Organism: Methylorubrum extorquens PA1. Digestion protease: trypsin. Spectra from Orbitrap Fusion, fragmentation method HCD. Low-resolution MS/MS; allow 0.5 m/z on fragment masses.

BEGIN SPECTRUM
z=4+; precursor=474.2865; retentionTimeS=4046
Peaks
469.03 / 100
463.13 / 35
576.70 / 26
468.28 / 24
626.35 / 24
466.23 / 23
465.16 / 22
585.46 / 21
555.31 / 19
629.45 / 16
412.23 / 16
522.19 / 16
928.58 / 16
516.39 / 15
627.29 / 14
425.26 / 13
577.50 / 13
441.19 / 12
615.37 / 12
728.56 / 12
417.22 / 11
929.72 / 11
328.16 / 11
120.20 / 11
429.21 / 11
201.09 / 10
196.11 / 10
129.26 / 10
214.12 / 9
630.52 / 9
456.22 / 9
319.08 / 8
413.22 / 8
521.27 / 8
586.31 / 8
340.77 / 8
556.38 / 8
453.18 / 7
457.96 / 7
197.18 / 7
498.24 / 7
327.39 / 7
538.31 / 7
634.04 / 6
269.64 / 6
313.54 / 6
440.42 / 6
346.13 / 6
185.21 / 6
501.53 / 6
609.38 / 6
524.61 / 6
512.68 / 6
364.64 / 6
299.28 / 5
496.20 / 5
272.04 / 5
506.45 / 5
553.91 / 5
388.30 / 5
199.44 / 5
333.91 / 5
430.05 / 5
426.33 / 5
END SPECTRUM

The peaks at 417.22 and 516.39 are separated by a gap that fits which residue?
The gap comes to 99.17. The residue that fits is valine (V), residue mass 99.07.

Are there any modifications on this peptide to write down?
No modifications to list.

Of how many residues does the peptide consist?
18 residues in total.

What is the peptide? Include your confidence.
* KGAALNAVQIAEVLVNRK: 0.99

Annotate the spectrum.
129.26 (b3 2+), 328.16 (b4), 417.22 (y3), 429.21 (y7 2+), 441.19 (b5), 516.39 (y4), 521.27 (y9 2+), 538.31 (b6-NH3), 555.31 (b6), 556.38 (b6 isotope), 585.46 (y10 2+), 609.38 (b7-NH3), 626.35 (b7), 629.45 (y5), 728.56 (y6), 928.58 (y8), 929.72 (y8 isotope)